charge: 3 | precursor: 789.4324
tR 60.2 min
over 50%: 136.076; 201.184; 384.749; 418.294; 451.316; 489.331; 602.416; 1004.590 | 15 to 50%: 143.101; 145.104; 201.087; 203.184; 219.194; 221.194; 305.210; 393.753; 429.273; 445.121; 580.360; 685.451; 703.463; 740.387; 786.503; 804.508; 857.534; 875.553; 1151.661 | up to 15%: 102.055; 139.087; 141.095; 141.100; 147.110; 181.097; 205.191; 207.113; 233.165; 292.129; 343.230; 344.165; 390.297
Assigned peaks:
1004.590: b7
489.331: b2
136.076: imm. Y
418.294: b1
602.416: b3
451.316: y1
786.503: b5-H2O
703.463: b4
740.387: y3
875.553: b6
685.451: b4-H2O
1151.661: b8
804.508: b5
580.360: y2
857.534: b6-H2O
305.210: tag ion
201.087: int. AE
292.129: int. YQ
390.297: a1
102.055: imm. E
Match: (itraq8)-LALTTAEFLAYQC(cam)EK(itraq8)
Conf.: near certain, 99%
Modified residues: an iTRAQ 8-plex tag on the N-terminus, carbamidomethylation on C13 and an iTRAQ 8-plex tag on K15; Monoisotopic mass: 2365.2813 Da; Matched intensity: 63%; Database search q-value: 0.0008

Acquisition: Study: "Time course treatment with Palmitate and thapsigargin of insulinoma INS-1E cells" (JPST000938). Sample species: Rattus rattus. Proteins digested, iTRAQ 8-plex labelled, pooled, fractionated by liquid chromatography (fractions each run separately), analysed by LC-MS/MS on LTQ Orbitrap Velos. Peptides were produced with trypsin as the protease. The measurements used LTQ Orbitrap Velos as the mass spectrometer and HCD for fragmentation.